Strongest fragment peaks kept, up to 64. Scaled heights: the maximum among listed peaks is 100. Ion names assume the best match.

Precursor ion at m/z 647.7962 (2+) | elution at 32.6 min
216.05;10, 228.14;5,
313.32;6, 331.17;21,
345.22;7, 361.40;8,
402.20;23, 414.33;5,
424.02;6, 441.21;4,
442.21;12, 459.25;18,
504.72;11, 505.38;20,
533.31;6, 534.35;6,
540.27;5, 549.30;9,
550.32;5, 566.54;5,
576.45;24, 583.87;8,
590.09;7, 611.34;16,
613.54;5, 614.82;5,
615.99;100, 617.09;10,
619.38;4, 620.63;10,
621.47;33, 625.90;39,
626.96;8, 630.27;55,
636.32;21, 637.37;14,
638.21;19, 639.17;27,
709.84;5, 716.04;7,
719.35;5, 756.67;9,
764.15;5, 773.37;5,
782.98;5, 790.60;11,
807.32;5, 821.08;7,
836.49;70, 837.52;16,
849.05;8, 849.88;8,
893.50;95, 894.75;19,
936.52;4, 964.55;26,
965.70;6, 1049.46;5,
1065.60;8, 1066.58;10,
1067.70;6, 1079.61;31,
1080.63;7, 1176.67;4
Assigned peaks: 345.22 [y3 +VAR] | 505.38 [y4 +C[Carbamidomethyl]] | 576.45 [y5 +A] | 836.49 [y7 +PY] | 893.50 [y8 +G] | 964.55 [y9 +A] | 1079.61 [y10 +D] | 540.27 [y10++] | 583.87 [y11++ +S] | 216.05 [b2 +[Carbamidomethyl]-AS] | 331.17 [b3 +D] | 402.20 [b4 +A] | 459.25 [b5 +G] | 719.35 [b7 +PY] | 1049.46 [b10 +AC[Carbamidomethyl]V] | 228.14 [y2-H2O] | 313.32 [b3-H2O] | 441.21 [b5-H2O] | 442.21 [b5-NH3] | 773.37 [b8-NH3] | 639.17 [parent-H2O++] | 837.52 [y7 iso1] | 965.70 [y9 iso1] | 1080.63 [y10 iso1]
Ranking:
1. [Carbamidomethyl]-ASDAGPYAC[Carbamidomethyl]VAR (prob. 70%)
2. another sequence or form (prob. 30%)
Neutral mass: 1293.578 Da

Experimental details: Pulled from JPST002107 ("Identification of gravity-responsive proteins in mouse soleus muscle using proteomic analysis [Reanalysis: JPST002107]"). The biological material was derived from Mus musculus. Sample conditions: strain: C57BL/6J; material: soleus muscle; treatment: hypergravity. Proteins were digested with trypsin. MS instrument: LTQ Orbitrap Elite. Fragment masses are of low resolution, good to about 0.5 m/z.